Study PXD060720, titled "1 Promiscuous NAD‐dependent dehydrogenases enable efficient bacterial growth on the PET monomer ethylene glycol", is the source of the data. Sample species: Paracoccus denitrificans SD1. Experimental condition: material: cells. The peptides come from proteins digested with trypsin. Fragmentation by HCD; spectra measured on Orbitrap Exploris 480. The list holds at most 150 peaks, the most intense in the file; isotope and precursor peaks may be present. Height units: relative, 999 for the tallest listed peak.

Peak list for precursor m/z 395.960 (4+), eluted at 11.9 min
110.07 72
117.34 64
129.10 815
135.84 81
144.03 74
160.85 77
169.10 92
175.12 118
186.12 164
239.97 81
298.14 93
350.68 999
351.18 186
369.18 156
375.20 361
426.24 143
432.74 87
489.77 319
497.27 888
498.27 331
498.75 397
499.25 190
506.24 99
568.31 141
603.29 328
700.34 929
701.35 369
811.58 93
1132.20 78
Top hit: KPAEAAQGKPPMAER [very strong, 99%]
Chemical formula: C67H113N21O21S; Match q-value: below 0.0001; Protein's organism: Paracoccus denitrificans; Neutral mass: 1579.811 Da; Order not fixed by the main ion series: K1-E4, Q7-K9, A13-E14
Assignments: 175.12 y1+, 375.20 y3+, 506.24 y4+, 603.29 y5+, 700.34 y6+, 350.68 y6++, 426.24 b4+, 497.27 b5+, 568.31 b6+, 489.77 b10++, 498.75 y9-NH3++, 432.74 b9-NH3++, 169.10 internal PA, 186.12 internal GK, 298.14 internal PAE, 369.18 internal PAEA, 351.18 y6++ M+1, 499.25 y9-NH3++ M+1, 701.35 y6+ M+1